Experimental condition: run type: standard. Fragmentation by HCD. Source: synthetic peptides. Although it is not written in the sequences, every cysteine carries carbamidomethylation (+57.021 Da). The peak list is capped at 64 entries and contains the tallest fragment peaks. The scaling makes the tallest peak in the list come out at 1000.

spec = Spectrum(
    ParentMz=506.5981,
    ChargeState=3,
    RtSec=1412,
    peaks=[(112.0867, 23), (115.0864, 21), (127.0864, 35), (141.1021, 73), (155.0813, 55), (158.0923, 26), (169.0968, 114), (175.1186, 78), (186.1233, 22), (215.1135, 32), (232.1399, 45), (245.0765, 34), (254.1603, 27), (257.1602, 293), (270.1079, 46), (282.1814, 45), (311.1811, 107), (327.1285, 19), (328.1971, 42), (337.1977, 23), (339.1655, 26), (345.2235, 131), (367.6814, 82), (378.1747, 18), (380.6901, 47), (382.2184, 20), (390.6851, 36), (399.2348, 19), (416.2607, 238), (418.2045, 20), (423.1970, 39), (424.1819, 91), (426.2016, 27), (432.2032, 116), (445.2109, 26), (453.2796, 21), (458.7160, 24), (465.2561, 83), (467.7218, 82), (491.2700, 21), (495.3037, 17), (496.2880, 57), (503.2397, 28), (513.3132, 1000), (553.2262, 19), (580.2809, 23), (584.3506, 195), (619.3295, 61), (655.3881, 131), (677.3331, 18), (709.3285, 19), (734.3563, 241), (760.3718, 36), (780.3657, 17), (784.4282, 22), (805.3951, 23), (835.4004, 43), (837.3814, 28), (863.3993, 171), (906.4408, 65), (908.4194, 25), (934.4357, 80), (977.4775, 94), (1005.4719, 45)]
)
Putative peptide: GPRPGPGDEAAPALGR (99%)
Mods: none | Chemical formula: C64H104N22O21 | Theoretical neutral mass: 1516.7746 Da | Mass error: -1.4 ppm | Share of listed intensity explained: 89% | Cleavages seen: 12 of 15 | Neutral mass: 1516.772 Da
Explained peaks: y(5) 513.3132; y(5)(2+) 257.1602; b(8) 734.3563; y(4) 416.2607; y(6) 584.3506; b(9) 863.3993; y(7) 655.3881; y(3) 345.2235; b(9)(2+) 432.2032; int. AP 169.0968; b(3) 311.1811; a(11) 977.4775; int. PGPGD 424.1819; b(5) 465.2561; b(10)(2+) 467.7218; b(8)(2+) 367.6814; b(10) 934.4357; y(1) 175.1186; int. AP-CO 141.1021; a(10) 906.4408; b(7) 619.3295; y(5)-NH3 496.2880; b(2) 155.0813; int. PGD 270.1079; int. PAL 282.1814; b(11) 1005.4719; y(2) 232.1399; a(9) 835.4004; y(7)(2+) 328.1971; b(9)-H2O(2+) 423.1970; a(2) 127.0864; int. DE 245.0765; y(2)-NH3 215.1135; b(11)(2+) 503.2397; int. PR 254.1603; y(1)-NH3 158.0923; b(10)-H2O(2+) 458.7160; imm R-NH3 112.0867; y(8) 784.4282; int. GPGD 327.1285; y(4)-NH3 399.2348; int. PGPGDE 553.2262